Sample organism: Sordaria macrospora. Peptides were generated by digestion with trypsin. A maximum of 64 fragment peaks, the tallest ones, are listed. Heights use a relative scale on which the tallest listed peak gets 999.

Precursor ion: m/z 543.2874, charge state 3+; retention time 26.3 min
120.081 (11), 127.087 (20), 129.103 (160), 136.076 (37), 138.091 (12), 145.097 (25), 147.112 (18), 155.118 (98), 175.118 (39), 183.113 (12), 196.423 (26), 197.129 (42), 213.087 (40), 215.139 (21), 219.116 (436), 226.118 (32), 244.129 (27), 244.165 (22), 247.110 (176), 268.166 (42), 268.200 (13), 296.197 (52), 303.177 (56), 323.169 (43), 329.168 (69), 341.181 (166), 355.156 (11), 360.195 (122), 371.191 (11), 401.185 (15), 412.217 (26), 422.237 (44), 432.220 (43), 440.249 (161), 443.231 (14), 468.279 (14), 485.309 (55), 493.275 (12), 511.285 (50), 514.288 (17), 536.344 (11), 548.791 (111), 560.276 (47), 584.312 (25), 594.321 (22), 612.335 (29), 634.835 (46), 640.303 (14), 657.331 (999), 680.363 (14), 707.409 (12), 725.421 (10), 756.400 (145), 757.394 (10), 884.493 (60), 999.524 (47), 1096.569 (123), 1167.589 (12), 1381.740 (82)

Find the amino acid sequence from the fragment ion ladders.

The precursor, m/z 543.2874 with charge state 3+, has neutral mass 1626.840 Da.

y ions, from the C-terminus, starting at water plus a proton (19.018):
y1 175.118: +156.100 = R
y? 303.177: +128.059 = tentatively Q, or A + G, order unknown
y? 432.220: +129.043 = E
y? 560.276: +128.056 = Q
y? 657.331: +97.055 = P
y? 756.400: +99.069 = V
y? 884.493: +128.093 = K
y? 999.524: +115.031 = D
y? 1096.569: +97.045 = P
y? 1381.740: +285.171 = a gap, not read here
The whole peptide (MH+) lies 246.11 above the last y ion, matching tentatively M(+15.99) + V, order unknown

The b-ion series, read from the N-terminus, with a start of 1.007 (one proton):
b2 247.110: +246.103 = tentatively M(+15.99) + V, order unknown
b3 360.195: +113.085 = L/I

Given the precursor mass, the b ion at 360.195 and the y ion at 1096.569 break bonds that are 172.09 apart: tentatively A + T, order unknown

Together the steps give [246.103 Da]L[172.09 Da]PDKVPQE[128.059 Da]R, with each open stretch written as its mass. I and L are not distinguished.

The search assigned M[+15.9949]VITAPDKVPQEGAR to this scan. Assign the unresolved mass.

Gap 246.103 -> M[+15.9949]V (246.104)
Gap 172.09 -> TA (172.085)
Gap 128.059 -> GA (128.059)
Total: 1626.840 Da calculated, 1626.840 Da from the precursor.

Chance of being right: 0.99
Interpreted peaks: 175.118 is y1; 183.113 is b2-CH4SO; 197.129 is int. VP; 213.087 is int. PD; 215.139 is int. IT; 219.116 is a2; 226.118 is int. PQ; 244.129 is int. DK; 247.110 is b2; 296.197 is b3-CH4SO; 303.177 is y3; 329.168 is y6++; 341.181 is int. PDK; 360.195 is b3; 412.217 is int. APDK; 432.220 is y4; 440.249 is int. PDKV; 443.231 is b4-H2O; 468.279 is b5-CH4SO; 548.791 is y10++; 560.276 is y5; 584.312 is y11++; 634.835 is y12++; 640.303 is y6-NH3; 657.331 is y6; 680.363 is b7-CH4SO; 756.400 is y7; 884.493 is y8; 999.524 is y9; 1096.569 is y10; 1381.740 is y13